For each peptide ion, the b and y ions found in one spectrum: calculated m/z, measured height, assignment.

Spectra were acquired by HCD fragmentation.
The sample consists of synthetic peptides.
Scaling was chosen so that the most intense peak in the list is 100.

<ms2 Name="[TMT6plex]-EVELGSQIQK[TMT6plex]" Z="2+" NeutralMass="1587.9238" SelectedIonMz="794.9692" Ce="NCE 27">
<x>359.213 376.276 458.281 501.811 504.334 587.324 615.866 617.418 700.408 745.477 757.429 832.509 844.461 889.530 972.520 1002.615 1085.604 1131.657 1213.663 1230.725</x>
<intensity>100 87 70 2 72 88 2 34 69 16 26 22 16 58 21 33 17 20 15 20</intensity>
<ann>"b_1" "y_1" "b_2" "y_7^2+" "y_2" "b_3" "y_9^2+" "y_3" "b_4" "y_4" "b_5" "y_5" "b_6" "y_6" "b_7" "y_7" "b_8" "y_8" "b_9" "y_9"</ann>
</ms2>

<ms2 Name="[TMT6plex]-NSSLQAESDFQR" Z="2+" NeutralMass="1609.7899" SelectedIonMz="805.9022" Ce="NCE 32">
<x>175.119 303.178 344.213 431.245 450.246 518.277 547.267 565.273 631.361 652.305 759.420 781.348 830.457 852.385 959.500 980.443 1046.532 1093.527 1161.558 1180.559 1267.591 1308.627 1436.686</x>
<intensity>36 6 27 17 100 22 2 4 25 29 39 8 21 18 30 13 8 10 66 14 22 10 14</intensity>
<ann>"y_1" "y_2" "b_1" "b_2" "y_3" "b_3" "y_9^2+" "y_4" "b_4" "y_5" "b_5" "y_6" "b_6" "y_7" "b_7" "y_8" "b_8" "y_9" "b_9" "y_10" "y_11" "b_10" "b_11"</ann>
</ms2>

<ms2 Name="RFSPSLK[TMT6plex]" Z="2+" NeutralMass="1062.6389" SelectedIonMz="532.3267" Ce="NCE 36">
<x>304.177 337.226 376.276 380.742 391.209 489.360 576.392 673.445 688.378 760.477 907.545</x>
<intensity>7 13 56 4 9 11 12 36 15 30 100</intensity>
<ann>"b_2" "y_4^2+" "y_1" "y_5^2+" "b_3" "y_2" "y_3" "y_4" "b_6" "y_5" "y_6"</ann>
</ms2>

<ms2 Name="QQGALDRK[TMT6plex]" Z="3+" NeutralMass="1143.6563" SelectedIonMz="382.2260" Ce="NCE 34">
<x>266.692 324.206 376.276 380.748 385.201 416.266 444.777 508.806</x>
<intensity>49 20 35 40 21 13 100 13</intensity>
<ann>"y_2^2+" "y_3^2+" "y_1" "y_4^2+" "b_7^2+" "y_5^2+" "y_6^2+" "y_7^2+"</ann>
</ms2>

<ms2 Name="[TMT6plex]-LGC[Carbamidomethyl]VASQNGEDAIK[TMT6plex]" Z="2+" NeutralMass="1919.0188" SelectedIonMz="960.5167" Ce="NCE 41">
<x>343.254 376.276 400.276 489.360 560.306 560.397 659.375 675.424 730.412 817.444 861.488 945.503 975.531 1059.545 1103.589 1116.567 1245.609 1261.659 1360.636 1431.674</x>
<intensity>45 89 35 24 100 51 49 12 44 19 10 11 6 9 2 3 3 3 11 3</intensity>
<ann>"b_1" "y_1" "b_2" "y_2" "b_3" "y_3" "b_4" "y_4" "b_5" "b_6" "y_6" "b_7" "y_7" "b_8" "y_8" "b_9" "b_10" "y_10" "b_11" "b_12"</ann>
</ms2>

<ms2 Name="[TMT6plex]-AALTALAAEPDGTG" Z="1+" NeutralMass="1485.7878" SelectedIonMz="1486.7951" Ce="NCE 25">
<x>301.207 372.244 446.188 485.328 586.376 657.413 770.497 830.389 841.534 912.572 1041.614 1138.667 1253.694 1310.715 1411.763</x>
<intensity>1 3 5 6 8 16 29 1 36 33 100 1 11 2 5</intensity>
<ann>"b_1" "b_2" "y_5" "b_3" "b_4" "b_5" "b_6" "y_9" "b_7" "b_8" "b_9" "b_10" "b_11" "b_12" "b_13"</ann>
</ms2>

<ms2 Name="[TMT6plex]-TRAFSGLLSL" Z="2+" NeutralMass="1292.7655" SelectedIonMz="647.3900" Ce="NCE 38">
<x>132.102 219.134 331.218 332.218 396.732 425.243 445.302 481.785 482.285 487.319 538.327 558.356 581.843 705.424 792.457 849.478 962.562 963.562 1075.646 1162.678</x>
<intensity>20 66 2 4 4 35 3 100 38 3 89 1 47 1 1 16 37 15 11 3</intensity>
<ann>"y_1" "y_2" "b_1" "y_3" "b_5^2+" "b_6^2+" "y_4" "b_7^2+" "y_9^2+" "b_2" "b_8^2+" "b_3" "b_9^2+" "b_4" "b_5" "b_6" "b_7" "y_9" "b_8" "b_9"</ann>
</ms2>

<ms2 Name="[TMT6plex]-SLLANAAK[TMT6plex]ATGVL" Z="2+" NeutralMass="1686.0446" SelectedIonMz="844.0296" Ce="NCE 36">
<x>231.170 317.202 430.286 543.370 614.407 649.913 700.437 728.450 728.948 778.482 799.488 817.534 870.525 888.572 959.609 1073.652 1144.689 1257.773 1298.820 1370.857 1399.867</x>
<intensity>7 75 83 65 100 48 40 30 65 45 23 15 17 13 10 17 20 10 2 5 2</intensity>
<ann>"y_2" "b_1" "b_2" "b_3" "b_4" "b_9^2+" "b_10^2+" "b_5" "b_11^2+" "b_12^2+" "b_6" "y_6" "b_7" "y_7" "y_8" "y_9" "y_10" "y_11" "b_9" "y_12" "b_10"</ann>
</ms2>

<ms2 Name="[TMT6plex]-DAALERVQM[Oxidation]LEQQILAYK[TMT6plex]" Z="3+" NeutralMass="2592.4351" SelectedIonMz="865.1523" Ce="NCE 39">
<x>345.197 376.276 416.234 443.253 487.271 492.787 539.339 556.817 600.355 610.376 630.334 686.876 723.460 729.398 751.398 836.544 879.456 885.499 935.998 964.603 984.568 992.540 1092.661 1112.626 1221.704</x>
<intensity>72 100 29 19 44 4 89 20 43 94 5 5 78 31 12 26 21 5 5 12 5 5 8 6 7</intensity>
<ann>"b_1" "y_1" "b_2" "b_6^2+" "b_3" "b_7^2+" "y_2" "b_8^2+" "b_4" "y_3" "b_9^2+" "b_10^2+" "y_4" "b_5" "b_11^2+" "y_5" "b_13^2+" "b_6" "b_14^2+" "y_6" "b_7" "b_15^2+" "y_7" "b_8" "y_8"</ann>
</ms2>

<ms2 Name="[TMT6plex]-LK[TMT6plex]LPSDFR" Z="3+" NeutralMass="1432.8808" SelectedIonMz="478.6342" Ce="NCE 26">
<x>175.119 322.187 350.760 407.302 556.858 621.299 630.392</x>
<intensity>1 48 1 4 100 1 2</intensity>
<ann>"y_1" "y_2" "b_2^2+" "b_3^2+" "b_6^2+" "y_5" "b_7^2+"</ann>
</ms2>

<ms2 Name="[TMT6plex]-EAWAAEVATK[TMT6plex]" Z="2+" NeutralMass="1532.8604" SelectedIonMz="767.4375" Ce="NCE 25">
<x>359.213 376.276 430.250 477.323 548.361 588.335 616.329 647.429 687.366 776.472 847.509 887.446 918.546 986.514 1057.552 1104.625 1158.599 1175.662</x>
<intensity>94 59 95 70 100 13 92 75 94 59 81 69 71 51 30 44 12 35</intensity>
<ann>"b_1" "y_1" "b_2" "y_2" "y_3" "y_9^2+" "b_3" "y_4" "b_4" "y_5" "y_6" "b_6" "y_7" "b_7" "b_8" "y_8" "b_9" "y_9"</ann>
</ms2>